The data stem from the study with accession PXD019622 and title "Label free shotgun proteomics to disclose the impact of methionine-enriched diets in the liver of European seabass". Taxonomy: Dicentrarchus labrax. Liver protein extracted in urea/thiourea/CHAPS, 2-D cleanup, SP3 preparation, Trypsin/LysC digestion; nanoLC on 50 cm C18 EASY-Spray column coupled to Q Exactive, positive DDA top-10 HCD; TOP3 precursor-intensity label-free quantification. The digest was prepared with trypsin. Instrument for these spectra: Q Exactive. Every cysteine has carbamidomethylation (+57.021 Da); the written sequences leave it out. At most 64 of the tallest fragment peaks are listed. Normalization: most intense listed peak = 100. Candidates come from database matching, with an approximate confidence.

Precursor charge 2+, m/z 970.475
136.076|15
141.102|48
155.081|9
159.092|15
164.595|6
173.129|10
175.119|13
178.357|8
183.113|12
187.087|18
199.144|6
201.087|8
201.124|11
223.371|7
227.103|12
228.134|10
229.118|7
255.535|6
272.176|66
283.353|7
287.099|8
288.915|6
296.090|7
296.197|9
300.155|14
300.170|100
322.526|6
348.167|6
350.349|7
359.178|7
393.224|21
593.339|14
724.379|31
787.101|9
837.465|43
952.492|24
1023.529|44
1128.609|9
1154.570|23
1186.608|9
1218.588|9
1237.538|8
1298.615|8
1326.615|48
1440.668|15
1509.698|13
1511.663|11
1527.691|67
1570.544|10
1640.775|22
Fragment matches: 300.17 is b2, 1527.69 is y14, 272.18 is a2, 1326.62 is y12, 1023.53 is y9, 837.47 is y7, 724.38 is y6, 952.49 is y8, 1154.57 is y10, 1640.78 is y15, 393.22 is y3, 1440.67 is y13, 159.09 is immonium W, 593.34 is y5, 300.16 is int(ADI), 175.12 is y1, 183.11 is int(IS-H2O), 201.12 is int(IS), 173.13 is int(IS-CO), 287.10 is int(NGD), 229.12 is int(DI)
Candidate sequences:
* IWISNGDMADIMTVFAR - 99%
Modifications: none | Molecular formula: C86H134N22O25S2 | Calculated monoisotopic mass: 1938.9332 Da | Intensity explained: 67% | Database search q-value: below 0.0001 | Neutral mass: 1938.935 Da